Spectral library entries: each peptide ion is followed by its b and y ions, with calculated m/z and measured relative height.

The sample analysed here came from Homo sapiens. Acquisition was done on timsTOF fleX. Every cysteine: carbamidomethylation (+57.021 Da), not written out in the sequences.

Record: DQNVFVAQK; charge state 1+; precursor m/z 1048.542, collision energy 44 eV
275.171; 56 <y2>
358.136; 100 <b3>
457.204; 44 <b4>
592.345; 56 <y5>
604.273; 96 <b5>
703.341; 56 <b6>
774.378; 54 <b7>
902.437; 12 <b8>
933.515; 25 <y8>

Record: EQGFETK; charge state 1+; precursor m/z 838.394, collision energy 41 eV
258.108; 57 <b2>
315.130; 11 <b3>
377.203; 100 <y3>
524.271; 59 <y4>
581.293; 75 <y5>
591.241; 51 <b5>
692.289; 60 <b6>
709.352; 72 <y6>

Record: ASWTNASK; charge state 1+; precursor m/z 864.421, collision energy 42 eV
520.273; 28 <y5>
560.246; 27 <b5>
631.283; 89 <b6>
706.352; 100 <y6>
718.315; 54 <b7>

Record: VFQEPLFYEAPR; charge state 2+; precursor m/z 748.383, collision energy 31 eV
343.209; 34 <y3>
375.203; 29 <b3>
472.251; 31 <y4>
504.245; 24 <b4>
601.298; 24 <b5>
635.315; 32 <y5>
782.383; 28 <y6>
861.451; 21 <b7>
895.467; 24 <y7>
992.520; 100 <y8>
1024.514; 19 <b8>
1121.563; 46 <y9>
1249.621; 12 <y10>

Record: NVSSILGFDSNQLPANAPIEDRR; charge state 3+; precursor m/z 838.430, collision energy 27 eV
428.735; 53 <y7²⁺>
501.267; 54 <b5>
569.802; 48 <y10²⁺>
614.351; 100 <b6>
790.911; 67 <y14²⁺>
818.441; 41 <b8>
848.424; 66 <y15²⁺>
933.468; 56 <b9>
950.469; 42 <y17²⁺>
1007.011; 43 <y18²⁺>
1107.069; 32 <y20²⁺>
1150.585; 43 <y21²⁺>

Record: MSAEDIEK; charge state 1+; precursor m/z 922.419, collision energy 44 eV
419.159; 51 <b4>
504.266; 27 <y4>
534.186; 77 <b5>
633.309; 100 <y5>
647.271; 73 <b6>
776.313; 67 <b7>

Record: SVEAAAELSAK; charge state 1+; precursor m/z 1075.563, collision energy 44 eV
316.150; 100 <b3>
618.346; 28 <y6>
658.304; 67 <b7>
771.388; 14 <b8>
858.420; 51 <b9>